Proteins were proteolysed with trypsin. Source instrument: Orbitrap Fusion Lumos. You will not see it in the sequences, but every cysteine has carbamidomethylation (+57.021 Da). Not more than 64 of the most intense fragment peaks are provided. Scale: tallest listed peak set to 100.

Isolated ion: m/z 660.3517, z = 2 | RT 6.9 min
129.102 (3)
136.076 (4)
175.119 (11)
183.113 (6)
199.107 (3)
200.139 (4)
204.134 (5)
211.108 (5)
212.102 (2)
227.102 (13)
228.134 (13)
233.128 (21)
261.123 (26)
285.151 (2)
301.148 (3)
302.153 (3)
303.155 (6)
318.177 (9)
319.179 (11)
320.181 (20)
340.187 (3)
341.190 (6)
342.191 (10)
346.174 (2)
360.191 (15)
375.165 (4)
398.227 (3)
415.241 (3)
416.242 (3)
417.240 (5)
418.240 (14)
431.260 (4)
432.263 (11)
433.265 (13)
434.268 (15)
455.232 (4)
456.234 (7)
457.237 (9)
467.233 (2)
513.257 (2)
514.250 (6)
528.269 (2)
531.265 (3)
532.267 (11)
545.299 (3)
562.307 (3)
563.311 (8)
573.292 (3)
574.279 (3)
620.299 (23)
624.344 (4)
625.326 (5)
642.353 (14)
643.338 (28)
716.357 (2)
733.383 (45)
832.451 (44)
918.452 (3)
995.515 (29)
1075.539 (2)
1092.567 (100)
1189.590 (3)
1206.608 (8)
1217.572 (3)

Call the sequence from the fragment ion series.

Precursor record: m/z 660.3517 | charge 2+ | neutral mass 1318.689 Da.

y fragments, read from the C-terminus, starting with one water and one proton (19.018):
y1 175.119: +156.101 = R
y3 418.240: +243.121 = a gap consistent with D + K, or R + S
y5 620.299: +202.059 = a gap consistent with A + M, or D + S
y6 733.383: +113.084 = L/I
y7 832.451: +99.068 = V
y8 995.515: +163.064 = Y
y9 1092.567: +97.052 = P
y10 1206.608: +114.041 = N
Beyond the last y ion, up to the whole peptide (MH+): 113.09 = L/I

That gives LNPYVL(202.059 Da)(243.121 Da)R; these steps do not settle the rest. Leu and Ile weigh the same, so both are written L.

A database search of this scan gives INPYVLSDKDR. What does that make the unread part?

- SD: calculated 202.059, observed 202.059
- KD: calculated 243.122, observed 243.121
Total: 1318.688 Da calculated, 1318.689 Da from the precursor.

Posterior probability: 99%
What each peak is: 136.08 immonium Y, 175.12 y1, 200.14 a2, 211.11 b2-NH3, 212.10 NP internal, 228.13 b2, 233.13 PY-CO internal, 261.12 PY internal, 360.19 PYV internal, 375.17 NPY internal, 418.24 y3, 573.29 b10++, 620.30 y5, 716.36 y6-NH3, 733.38 y6, 832.45 y7, 995.52 y8, 1075.54 y9-NH3, 1092.57 y9, 1189.59 y10-NH3, 1206.61 y10